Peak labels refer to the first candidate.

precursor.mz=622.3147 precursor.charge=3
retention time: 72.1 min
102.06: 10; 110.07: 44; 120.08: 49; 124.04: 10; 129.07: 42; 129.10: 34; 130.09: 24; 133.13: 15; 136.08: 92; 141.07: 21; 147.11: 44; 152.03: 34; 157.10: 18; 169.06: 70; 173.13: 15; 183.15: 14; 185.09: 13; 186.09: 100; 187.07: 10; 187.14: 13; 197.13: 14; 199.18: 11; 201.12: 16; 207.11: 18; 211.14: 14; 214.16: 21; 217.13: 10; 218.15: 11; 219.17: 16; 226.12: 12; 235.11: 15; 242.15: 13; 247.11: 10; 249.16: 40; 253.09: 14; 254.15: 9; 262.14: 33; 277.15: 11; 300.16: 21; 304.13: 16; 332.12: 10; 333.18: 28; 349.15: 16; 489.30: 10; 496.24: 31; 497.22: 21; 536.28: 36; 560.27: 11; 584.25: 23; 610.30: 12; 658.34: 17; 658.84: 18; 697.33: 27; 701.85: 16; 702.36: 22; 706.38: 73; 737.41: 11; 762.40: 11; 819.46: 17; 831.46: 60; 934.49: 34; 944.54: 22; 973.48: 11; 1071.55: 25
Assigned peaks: y1 at 147.11; y2 at 262.14; y3 at 333.18; y4 at 496.24; y6 at 706.38; y7 at 819.46; y8 at 934.49; y9 at 1071.55; y9^2+ at 536.28; y11^2+ at 658.34; y12^2+ at 701.85; b2 at 186.09; b3 at 349.15; y1-H2O at 129.10; y1-NH3 at 130.09; b2-NH3 at 169.06; b3-NH3 at 332.12; int(SP-CO) at 157.10; int(IS-CO) at 173.13; int(IP-CO) at 183.15; int(SP) at 185.09; int(AD) at 187.07; int(IS) at 201.12; int(YA-CO) at 207.11; int(IP) at 211.14; int(YA) at 235.11; int(YI-CO) at 249.16; int(HD) at 253.09; int(YI) at 277.15; int(PFHD) at 497.22; int(PIYAD) at 560.27; int(PFHDI) at 610.30; H immonium at 110.07; F immonium at 120.08; Y immonium at 136.08; y11^2+ isotope at 658.84; y12^2+ isotope at 702.36
Likeliest peptide: GQYISPFHDIPIYADK selected as M+1
Est. probability: 90%
Alternatives: none
Molecular formula: C88H126N20O25
Explained intensity: 69%
Protein's organism: Homo sapiens
Observed mass: 1863.922 Da (M+1 peak)

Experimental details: The sample analysed here came from Homo sapiens. Sample details: material: T lymphocyte nuclei; silac mix: resting vs IL-2 stimulated 5 min. Digested with trypsin. How were the ions fragmented? By HCD.